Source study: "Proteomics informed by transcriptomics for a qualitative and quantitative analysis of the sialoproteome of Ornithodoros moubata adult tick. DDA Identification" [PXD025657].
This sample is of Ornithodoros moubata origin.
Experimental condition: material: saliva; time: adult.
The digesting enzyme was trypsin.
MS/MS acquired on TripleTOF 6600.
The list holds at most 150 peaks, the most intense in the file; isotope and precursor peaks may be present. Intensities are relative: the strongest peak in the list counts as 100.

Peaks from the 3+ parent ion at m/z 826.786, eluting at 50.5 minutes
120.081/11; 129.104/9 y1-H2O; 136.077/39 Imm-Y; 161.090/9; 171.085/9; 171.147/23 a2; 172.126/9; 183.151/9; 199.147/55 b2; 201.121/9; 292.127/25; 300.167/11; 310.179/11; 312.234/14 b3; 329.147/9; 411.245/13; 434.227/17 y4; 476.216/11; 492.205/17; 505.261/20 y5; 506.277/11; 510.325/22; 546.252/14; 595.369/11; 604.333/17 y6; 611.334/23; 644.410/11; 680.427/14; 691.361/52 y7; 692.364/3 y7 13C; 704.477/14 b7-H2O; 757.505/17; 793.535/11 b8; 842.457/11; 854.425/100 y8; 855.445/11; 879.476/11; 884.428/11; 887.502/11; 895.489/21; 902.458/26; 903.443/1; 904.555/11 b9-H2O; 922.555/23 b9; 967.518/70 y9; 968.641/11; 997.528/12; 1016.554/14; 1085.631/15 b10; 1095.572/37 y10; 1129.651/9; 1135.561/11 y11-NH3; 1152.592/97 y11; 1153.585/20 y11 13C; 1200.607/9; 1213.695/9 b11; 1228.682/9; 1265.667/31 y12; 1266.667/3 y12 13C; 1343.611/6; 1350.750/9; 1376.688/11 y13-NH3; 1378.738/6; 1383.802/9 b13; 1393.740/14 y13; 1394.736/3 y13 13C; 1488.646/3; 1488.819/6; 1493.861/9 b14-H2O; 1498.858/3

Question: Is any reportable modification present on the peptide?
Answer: The answer is no.

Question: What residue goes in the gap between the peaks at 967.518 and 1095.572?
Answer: Delta = 128.054; match: glutamine (Q) (residue mass 128.059).

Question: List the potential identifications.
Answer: VVLPITVAEYQIGQLYSVAEASK
Match confidence: secure

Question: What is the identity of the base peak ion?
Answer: The peak at m/z 854.425 is the ion y8, which here means the last 8 residues (YSVAEASK), charge 1+.